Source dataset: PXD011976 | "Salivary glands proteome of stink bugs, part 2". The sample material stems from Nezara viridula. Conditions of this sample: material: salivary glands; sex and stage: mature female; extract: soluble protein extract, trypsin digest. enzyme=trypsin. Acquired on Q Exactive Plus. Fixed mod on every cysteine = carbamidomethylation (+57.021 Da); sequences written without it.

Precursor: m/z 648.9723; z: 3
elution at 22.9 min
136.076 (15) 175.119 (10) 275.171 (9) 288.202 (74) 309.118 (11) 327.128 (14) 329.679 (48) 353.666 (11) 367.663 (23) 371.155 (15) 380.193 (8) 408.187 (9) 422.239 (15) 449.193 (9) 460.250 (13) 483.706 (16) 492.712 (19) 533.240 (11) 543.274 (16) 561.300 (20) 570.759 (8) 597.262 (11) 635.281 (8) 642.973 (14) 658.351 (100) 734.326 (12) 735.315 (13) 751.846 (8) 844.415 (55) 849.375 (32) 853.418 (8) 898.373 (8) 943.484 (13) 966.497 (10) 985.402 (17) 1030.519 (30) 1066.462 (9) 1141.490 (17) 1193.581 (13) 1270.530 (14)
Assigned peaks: y6+ at 658.351; y2+ at 288.202; y8+ at 844.415; y6++ at 329.679; y10+ at 1030.519; b8-H2O++ at 367.663; y5+ at 561.300; b10-H2O++ at 492.712; b12-NH3+ at 1141.490; b10-NH3+ at 985.402; imm(Y) at 136.076; int. PTGD at 371.155; precursor-H2O+++ at 642.973; b4-NH3+ at 327.128; b13-NH3+ at 1270.530; y9+ at 943.484; y11+ at 1193.581; y4+ at 460.250; b8-H2O+ at 734.326; b7-H2O+ at 597.262; y1+ at 175.119; b9-H2O++ at 449.193; b13-H2O++ at 635.281; b9-NH3+ at 898.373; b12-H2O++ at 570.759; y14++ at 751.846
Ranked matches: {"QGGTVN(deam)GHYSVGEPTGDLR": "95%"}
Modified residues: deamidation on N6; Molecular formula: C81H125N25O31; Theoretical neutral mass: 1943.8973 Da; Source protein: Uncharacterized protein (NEZAVI_LOCUS1858, A0A9P0E650); Residues the ladder does not order: Q1-V5, N6-H8, G12-E13, G16-D17